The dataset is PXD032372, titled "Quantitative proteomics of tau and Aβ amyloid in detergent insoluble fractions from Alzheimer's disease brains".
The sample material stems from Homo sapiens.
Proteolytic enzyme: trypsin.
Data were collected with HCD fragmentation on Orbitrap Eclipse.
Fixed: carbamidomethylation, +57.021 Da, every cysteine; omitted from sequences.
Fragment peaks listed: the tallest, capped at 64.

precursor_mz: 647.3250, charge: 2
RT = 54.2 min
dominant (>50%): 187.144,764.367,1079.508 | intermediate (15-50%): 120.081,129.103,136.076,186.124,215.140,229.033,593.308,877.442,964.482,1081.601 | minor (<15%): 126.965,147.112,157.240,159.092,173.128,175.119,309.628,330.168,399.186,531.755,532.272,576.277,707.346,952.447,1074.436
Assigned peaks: y1 +R 175.119; y5 593.308; y6 +N 707.346; y7 +G 764.367; y8 +L 877.442; y9 +S 964.482; y10 +D 1079.508; b2 +TL 215.140; b3 +D 330.168; y5-NH3 576.277; b4-H2O 399.186; a2 187.144; imm Y 136.076
Interpretation: TLDSLGNPSAYR
Confidence: 0.99
Alternatives: nothing close
Modified residues: none | Theoretical neutral mass: 1292.6361 Da | Explained intensity: 63% | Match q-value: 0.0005 | Taxon: Homo sapiens | Order not fixed by the main ion series: T1-L2, P8-Y11